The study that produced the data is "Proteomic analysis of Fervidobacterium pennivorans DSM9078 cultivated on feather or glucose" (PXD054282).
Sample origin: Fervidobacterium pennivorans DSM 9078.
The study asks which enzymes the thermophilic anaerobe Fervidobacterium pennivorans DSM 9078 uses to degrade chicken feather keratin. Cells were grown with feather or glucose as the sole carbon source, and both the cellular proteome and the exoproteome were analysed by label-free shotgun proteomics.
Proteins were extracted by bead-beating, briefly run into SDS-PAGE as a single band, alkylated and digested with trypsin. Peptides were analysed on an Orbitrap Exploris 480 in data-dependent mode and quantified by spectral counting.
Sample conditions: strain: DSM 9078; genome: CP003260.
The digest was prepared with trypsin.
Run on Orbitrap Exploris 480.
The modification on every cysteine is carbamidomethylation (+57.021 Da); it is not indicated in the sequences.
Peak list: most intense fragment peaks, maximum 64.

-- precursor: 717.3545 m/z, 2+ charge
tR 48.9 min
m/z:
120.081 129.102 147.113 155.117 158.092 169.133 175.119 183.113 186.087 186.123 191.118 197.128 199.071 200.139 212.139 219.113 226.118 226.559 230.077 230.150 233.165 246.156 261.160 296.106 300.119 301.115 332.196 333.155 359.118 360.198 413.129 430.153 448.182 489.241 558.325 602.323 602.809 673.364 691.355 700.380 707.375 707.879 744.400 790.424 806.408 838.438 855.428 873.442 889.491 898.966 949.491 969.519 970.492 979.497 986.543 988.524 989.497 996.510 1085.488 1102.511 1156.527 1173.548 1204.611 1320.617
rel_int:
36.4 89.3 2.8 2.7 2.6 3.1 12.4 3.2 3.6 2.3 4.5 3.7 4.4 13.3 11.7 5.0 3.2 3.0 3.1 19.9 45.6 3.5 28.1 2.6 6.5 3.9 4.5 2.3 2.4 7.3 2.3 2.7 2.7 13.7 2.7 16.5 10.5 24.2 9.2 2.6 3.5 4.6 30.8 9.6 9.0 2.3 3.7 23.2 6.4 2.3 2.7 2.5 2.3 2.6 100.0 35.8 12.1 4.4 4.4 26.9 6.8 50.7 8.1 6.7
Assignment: IFANDEAAIENAR
How sure: confident, 99%
Molecular formula: C61H96N18O22; Calculated mass: 1432.6947 Da; Mass error: -0.1 ppm; Protein's organism: Fervidobacterium pennivorans; Neutral mass: 1432.694 Da; Order not shown by the fragments: N4-D5
Ions assigned: 120.081 (imm. F) | 158.092 (y1-NH3) | 175.119 (y1) | 186.087 (internal-AN) | 191.118 (internal-FA-CO) | 219.113 (internal-FA) | 230.077 (internal-ND) | 233.165 (a2) | 246.156 (y2) | 261.160 (b2) | 301.115 (internal-AND) | 332.196 (b3) | 333.155 (internal-FAN) | 359.118 (internal-NDE) | 360.198 (y3) | 448.182 (internal-FAND) | 489.241 (y4) | 602.323 (y5) | 673.364 (y6) | 744.400 (y7) | 855.428 (y8-H2O) | 873.442 (y8) | 1085.488 (y10-NH3) | 1102.511 (y10) | 1156.527 (y11-NH3) | 1173.548 (y11) | 1320.617 (y12)